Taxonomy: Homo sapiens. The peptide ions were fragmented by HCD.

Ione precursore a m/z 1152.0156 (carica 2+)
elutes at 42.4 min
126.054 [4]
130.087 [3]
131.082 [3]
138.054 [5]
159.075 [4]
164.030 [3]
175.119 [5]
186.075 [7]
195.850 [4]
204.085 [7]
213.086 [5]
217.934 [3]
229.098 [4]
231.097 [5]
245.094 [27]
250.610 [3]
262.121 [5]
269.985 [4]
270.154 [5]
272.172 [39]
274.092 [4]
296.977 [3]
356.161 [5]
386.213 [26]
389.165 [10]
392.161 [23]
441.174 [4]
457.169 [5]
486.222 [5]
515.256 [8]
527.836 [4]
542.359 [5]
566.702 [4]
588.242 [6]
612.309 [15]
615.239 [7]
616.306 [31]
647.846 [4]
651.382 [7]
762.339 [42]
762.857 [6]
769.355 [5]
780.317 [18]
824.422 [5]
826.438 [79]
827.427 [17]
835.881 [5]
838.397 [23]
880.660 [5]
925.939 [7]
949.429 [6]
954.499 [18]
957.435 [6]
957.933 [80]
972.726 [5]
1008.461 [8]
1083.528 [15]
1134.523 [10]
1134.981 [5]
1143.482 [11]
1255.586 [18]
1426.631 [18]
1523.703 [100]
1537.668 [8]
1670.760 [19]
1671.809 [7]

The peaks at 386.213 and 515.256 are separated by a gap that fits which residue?
gap=129.043; residue=glutamate (E); residue mass=129.043

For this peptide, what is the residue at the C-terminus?
R, arginine.

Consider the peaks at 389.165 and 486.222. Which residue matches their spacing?
Difference 97.057, in line with proline (P) (residue mass 97.053).

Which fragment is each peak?
175.119,y1
272.172,y2
386.213,y3
515.256,y4
616.306,y5
826.438,y7
954.499,y8
1083.528,y9
1255.586,y11
1426.631,y13
1523.703,y14
1670.760,y15
835.881,y15^2
957.933,y17^2
1008.461,y18^2
159.075,b2
389.165,b4
486.222,b5
780.317,b7
925.939,y17-CH4SO^2
949.429,y17-NH3^2
615.239,b6-H2O
131.082,a2
1143.482,p-NH3^2
213.086,int(ET-H2O)
231.097,int(ET)
245.094,int(PM[Oxidation])
392.161,int(PM[Oxidation]F)
441.174,int(PGNGD)

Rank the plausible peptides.
SAETPM[Oxidation]FPGNGDEQPLTENPR
How sure: 99%

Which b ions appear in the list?
b2, b4, b5 and b7.

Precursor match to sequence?
With a calculated m/z of 1152.0159, the error comes to -0.2 ppm.